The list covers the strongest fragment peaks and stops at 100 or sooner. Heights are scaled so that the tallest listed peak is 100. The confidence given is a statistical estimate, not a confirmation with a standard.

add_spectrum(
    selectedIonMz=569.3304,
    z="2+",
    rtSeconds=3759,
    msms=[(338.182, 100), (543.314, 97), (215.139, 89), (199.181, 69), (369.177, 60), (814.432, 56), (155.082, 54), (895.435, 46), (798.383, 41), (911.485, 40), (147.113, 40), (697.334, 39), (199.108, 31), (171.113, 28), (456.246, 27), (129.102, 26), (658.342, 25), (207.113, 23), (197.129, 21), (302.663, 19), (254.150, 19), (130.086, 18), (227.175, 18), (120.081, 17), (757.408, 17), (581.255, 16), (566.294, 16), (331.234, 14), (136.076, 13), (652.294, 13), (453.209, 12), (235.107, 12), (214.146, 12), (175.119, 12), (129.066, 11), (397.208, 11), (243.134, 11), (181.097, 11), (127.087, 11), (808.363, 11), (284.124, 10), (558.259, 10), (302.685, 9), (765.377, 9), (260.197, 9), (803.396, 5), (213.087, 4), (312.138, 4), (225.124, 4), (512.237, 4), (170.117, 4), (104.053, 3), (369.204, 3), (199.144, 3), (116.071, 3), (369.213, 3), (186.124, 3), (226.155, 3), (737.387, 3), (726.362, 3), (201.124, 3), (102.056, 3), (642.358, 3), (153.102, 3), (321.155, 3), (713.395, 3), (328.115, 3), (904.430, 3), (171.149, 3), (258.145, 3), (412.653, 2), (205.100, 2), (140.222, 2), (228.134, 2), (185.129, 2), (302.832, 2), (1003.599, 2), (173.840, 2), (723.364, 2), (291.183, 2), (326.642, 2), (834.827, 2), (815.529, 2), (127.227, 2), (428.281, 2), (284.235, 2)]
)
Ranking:
* LLPGVDPDALK - 99%
Molecular formula: C52H88N12O16 | Explained intensity: 42% | Neutral mass: 1136.646 Da | Order not shown by the fragments: P7-D8
Peak assignments: 147.113 -> y1; 260.197 -> y2; 331.234 -> y3; 543.314 -> y5; 658.342 -> y6; 757.408 -> y7; 814.432 -> y8; 911.485 -> y9; 456.246 -> y9++; 227.175 -> b2; 129.102 -> y1-H2O; 130.086 -> y1-NH3; 199.181 -> a2; 254.150 -> int(PGV); 284.124 -> int(PDA); 328.115 -> int(DPD); 369.177 -> int(PGVD); 397.208 -> int(PDAL); 581.255 -> int(PGVDPD)

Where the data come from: Enzymatic digestion was performed using trypsin. Fragmentation by HCD; spectra measured on Q Exactive HF.